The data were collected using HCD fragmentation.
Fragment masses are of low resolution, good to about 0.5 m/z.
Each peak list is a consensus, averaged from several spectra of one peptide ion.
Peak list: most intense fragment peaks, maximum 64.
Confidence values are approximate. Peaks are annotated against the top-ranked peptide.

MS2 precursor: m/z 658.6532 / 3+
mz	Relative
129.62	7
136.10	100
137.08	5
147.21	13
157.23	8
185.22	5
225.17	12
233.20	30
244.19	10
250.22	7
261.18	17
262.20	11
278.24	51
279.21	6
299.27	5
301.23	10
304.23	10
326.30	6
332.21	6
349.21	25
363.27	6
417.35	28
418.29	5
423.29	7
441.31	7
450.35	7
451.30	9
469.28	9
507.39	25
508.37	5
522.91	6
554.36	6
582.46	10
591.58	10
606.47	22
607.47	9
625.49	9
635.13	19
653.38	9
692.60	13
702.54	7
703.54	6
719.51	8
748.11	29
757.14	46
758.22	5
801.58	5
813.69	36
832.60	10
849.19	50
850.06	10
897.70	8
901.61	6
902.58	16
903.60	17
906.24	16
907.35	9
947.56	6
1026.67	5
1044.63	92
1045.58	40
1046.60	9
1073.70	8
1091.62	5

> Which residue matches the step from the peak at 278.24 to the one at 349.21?
With a residue mass of 71.04, alanine (A) matches the gap of 70.97.

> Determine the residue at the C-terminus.
Lysine (K)

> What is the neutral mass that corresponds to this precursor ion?
That works out to 1972.938 Da: (m/z − 1.00728) × 3.

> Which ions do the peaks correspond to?
y1 +K: 147.21
y2 +D: 262.20
y3 +T: 363.27
y4 +S: 450.35
y5 +G: 507.39
y6 +V: 606.47
y7 +I: 719.51
y8 +L: 832.60
y9 +D: 947.56
y10 +P: 1044.63
y10++: 522.91
y11++ +H: 591.58
y12++ +S: 635.13
y13++ +D: 692.60
y14++ +E: 757.14
y15++ +I: 813.69
y16++ +A: 849.19
y17++ +N: 906.24
b2 +YN: 278.24
b3 +A: 349.21
y2-H2O: 244.19
y7-NH3: 702.54
y10-H2O: 1026.67
y11-H2O++: 582.46
y14-H2O++: 748.11
b2-NH3: 261.18
b3-NH3: 332.21
a2: 250.22
imm Y: 136.10
y5 isotope: 508.37
y6 isotope: 607.47
y10 isotope: 1045.58

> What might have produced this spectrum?
YNAIEDSHPDLIVGSTDK
Certainty: 0.99

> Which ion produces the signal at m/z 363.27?
m/z: 363.27 | Ion: y3 | Description: the last 3 residues (TDK), charge 1+